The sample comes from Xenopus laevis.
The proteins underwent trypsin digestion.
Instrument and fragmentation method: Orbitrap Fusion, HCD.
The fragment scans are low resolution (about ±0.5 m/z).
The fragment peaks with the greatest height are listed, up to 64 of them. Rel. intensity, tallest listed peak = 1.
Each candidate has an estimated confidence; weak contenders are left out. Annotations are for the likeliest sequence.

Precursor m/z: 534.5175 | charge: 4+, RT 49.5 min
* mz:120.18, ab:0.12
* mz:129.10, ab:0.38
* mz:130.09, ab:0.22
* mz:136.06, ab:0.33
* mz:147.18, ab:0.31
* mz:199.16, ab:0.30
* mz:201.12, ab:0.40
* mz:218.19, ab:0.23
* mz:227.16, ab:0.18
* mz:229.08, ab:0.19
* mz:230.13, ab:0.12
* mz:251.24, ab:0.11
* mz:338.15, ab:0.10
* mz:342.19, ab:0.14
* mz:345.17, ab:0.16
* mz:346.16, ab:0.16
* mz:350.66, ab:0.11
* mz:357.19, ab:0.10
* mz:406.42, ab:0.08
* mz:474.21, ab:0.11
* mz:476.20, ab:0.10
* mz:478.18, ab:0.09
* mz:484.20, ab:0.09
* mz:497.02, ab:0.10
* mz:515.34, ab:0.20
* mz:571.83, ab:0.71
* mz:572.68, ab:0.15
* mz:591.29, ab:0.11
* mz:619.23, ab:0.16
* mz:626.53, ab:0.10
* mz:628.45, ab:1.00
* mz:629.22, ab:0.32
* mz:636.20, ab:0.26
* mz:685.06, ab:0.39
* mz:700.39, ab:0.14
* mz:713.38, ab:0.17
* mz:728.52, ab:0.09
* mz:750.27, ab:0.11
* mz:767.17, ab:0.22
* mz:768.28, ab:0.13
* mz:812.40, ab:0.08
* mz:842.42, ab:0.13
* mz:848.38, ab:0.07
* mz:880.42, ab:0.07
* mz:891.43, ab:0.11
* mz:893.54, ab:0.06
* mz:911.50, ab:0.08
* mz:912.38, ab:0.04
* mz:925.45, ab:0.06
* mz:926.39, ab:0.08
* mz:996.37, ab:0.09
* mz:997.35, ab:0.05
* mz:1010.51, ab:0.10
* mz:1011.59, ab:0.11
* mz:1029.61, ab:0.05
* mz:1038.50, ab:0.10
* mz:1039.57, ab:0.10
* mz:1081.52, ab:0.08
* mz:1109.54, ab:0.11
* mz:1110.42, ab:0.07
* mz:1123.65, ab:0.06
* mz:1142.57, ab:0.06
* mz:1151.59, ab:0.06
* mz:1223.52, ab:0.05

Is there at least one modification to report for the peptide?
No.

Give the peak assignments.
147.18 = y1 +K; 218.19 = y2 +A; 1029.61 = y8; 515.34 = y8^2; 1142.57 = y9 +L; 571.83 = y9^2; 628.45 = y10^2 +I; 685.06 = y11^2 +I; 636.20 = b5; 767.17 = b6 +M; 880.42 = b7 +I; 591.29 = b14^3; 129.10 = y1-18; 201.12 = y2-17; 925.45 = y7-17; 619.23 = b5-17 or y10-18^2; 750.27 = b6-17 or y12^2; 120.18 = immonium F; 136.06 = immonium Y; 768.28 = b6 M+1

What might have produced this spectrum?
YKDNDMIILSREEYFAK [99%]